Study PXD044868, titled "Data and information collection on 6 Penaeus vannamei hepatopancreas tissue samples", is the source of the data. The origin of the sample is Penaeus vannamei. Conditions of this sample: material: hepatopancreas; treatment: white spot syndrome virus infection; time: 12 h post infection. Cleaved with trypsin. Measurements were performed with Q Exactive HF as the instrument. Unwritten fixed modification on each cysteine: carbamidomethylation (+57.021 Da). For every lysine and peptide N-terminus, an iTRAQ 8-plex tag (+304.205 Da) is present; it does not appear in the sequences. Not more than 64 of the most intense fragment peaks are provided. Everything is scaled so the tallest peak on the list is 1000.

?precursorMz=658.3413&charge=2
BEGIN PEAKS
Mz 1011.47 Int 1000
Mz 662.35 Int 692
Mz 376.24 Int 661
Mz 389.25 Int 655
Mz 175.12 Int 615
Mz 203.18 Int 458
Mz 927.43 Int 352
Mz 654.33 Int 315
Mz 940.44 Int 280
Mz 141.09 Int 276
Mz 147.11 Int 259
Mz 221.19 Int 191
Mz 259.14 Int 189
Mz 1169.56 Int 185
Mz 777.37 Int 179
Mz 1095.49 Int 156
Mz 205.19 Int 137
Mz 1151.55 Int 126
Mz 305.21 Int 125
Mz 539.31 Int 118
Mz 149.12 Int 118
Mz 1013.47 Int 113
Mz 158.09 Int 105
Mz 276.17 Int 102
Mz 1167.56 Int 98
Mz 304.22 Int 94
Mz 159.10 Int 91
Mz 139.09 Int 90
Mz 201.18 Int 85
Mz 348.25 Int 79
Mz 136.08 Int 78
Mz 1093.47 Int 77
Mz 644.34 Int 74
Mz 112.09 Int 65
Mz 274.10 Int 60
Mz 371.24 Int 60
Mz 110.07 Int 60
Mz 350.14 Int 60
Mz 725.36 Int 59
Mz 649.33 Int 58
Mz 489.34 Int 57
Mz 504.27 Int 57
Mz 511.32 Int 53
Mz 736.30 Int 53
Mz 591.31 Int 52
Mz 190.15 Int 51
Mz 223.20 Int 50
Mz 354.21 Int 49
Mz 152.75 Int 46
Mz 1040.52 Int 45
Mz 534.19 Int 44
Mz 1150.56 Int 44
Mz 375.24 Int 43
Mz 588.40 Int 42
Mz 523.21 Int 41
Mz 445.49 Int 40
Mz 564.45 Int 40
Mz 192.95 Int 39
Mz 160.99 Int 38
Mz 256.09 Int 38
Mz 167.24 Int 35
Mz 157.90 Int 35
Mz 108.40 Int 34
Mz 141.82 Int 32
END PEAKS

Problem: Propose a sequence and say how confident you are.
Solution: AYDASDITR [0.99]

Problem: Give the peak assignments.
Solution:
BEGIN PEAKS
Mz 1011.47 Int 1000 [?]
Mz 662.35 Int 692 [y6]
Mz 376.24 Int 661 [b1]
Mz 389.25 Int 655 [y3]
Mz 175.12 Int 615 [y1]
Mz 203.18 Int 458 [?]
Mz 927.43 Int 352 [b6]
Mz 654.33 Int 315 [b3]
Mz 940.44 Int 280 [y8]
Mz 141.09 Int 276 [?]
Mz 147.11 Int 259 [?]
Mz 221.19 Int 191 [?]
Mz 259.14 Int 189 [y2-NH3]
Mz 1169.56 Int 185 [?]
Mz 777.37 Int 179 [y7]
Mz 1095.49 Int 156 [?]
Mz 205.19 Int 137 [?]
Mz 1151.55 Int 126 [?]
Mz 305.21 Int 125 [?]
Mz 539.31 Int 118 [b2]
Mz 149.12 Int 118 [?]
Mz 1013.47 Int 113 [?]
Mz 158.09 Int 105 [y1-NH3]
Mz 276.17 Int 102 [y2]
Mz 1167.56 Int 98 [?]
Mz 304.22 Int 94 [?]
Mz 159.10 Int 91 [?]
Mz 139.09 Int 90 [?]
Mz 201.18 Int 85 [?]
Mz 348.25 Int 79 [a1]
Mz 136.08 Int 78 [Imm-Y]
Mz 1093.47 Int 77 [?]
Mz 644.34 Int 74 [y6-H2O]
Mz 112.09 Int 65 [Imm-R-NH3]
Mz 274.10 Int 60 [internal DAS]
Mz 371.24 Int 60 [y3-H2O]
Mz 110.07 Int 60 [?]
Mz 350.14 Int 60 [internal YDA]
Mz 725.36 Int 59 [b4]
Mz 649.33 Int 58 [precursor-H2O²⁺]
Mz 489.34 Int 57 [?]
Mz 504.27 Int 57 [y4]
Mz 511.32 Int 53 [a2]
Mz 736.30 Int 53 [?]
Mz 591.31 Int 52 [y5]
Mz 190.15 Int 51 [?]
Mz 223.20 Int 50 [?]
Mz 354.21 Int 49 [?]
Mz 152.75 Int 46 [?]
Mz 1040.52 Int 45 [b7]
Mz 534.19 Int 44 [?]
Mz 1150.56 Int 44 [?]
Mz 375.24 Int 43 [?]
Mz 588.40 Int 42 [?]
Mz 523.21 Int 41 [?]
Mz 445.49 Int 40 [?]
Mz 564.45 Int 40 [?]
Mz 192.95 Int 39 [?]
Mz 160.99 Int 38 [?]
Mz 256.09 Int 38 [?]
Mz 167.24 Int 35 [?]
Mz 157.90 Int 35 [?]
Mz 108.40 Int 34 [?]
Mz 141.82 Int 32 [?]
END PEAKS